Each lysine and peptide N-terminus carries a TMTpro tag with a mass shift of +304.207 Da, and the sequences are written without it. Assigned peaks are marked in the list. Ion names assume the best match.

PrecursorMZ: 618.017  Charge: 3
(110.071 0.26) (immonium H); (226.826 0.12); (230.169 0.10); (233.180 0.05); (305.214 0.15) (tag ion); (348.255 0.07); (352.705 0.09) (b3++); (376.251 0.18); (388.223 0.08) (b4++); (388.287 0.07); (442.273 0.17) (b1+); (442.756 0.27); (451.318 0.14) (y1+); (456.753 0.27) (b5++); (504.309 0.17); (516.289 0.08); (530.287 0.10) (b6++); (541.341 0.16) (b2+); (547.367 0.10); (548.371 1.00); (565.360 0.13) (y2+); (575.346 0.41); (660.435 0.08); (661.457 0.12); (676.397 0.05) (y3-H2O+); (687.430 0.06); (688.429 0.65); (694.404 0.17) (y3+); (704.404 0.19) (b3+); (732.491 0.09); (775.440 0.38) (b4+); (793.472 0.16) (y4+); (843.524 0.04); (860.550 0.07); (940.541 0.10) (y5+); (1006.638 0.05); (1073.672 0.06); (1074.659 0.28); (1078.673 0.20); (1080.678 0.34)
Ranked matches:
#1 HVYAHFVENK 99%
Theoretical neutral mass: 1851.0288 Da
Share of listed intensity explained: 36%
Backbone bonds with an ion: 9 of 9
Source protein: Nicotinate-nucleotide adenylyltransferase (Bd2547, Q6MK64)
Residues: 407-416
Species: Bdellovibrio bacteriovorus
Precursor neutral mass: 1851.029 Da

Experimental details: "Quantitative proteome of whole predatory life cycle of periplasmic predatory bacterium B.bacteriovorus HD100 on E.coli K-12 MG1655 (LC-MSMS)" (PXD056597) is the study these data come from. Taxonomy: Bdellovibrio bacteriovorus HD100. Proteins were proteolysed with trypsin. Acquired on Orbitrap Fusion Lumos.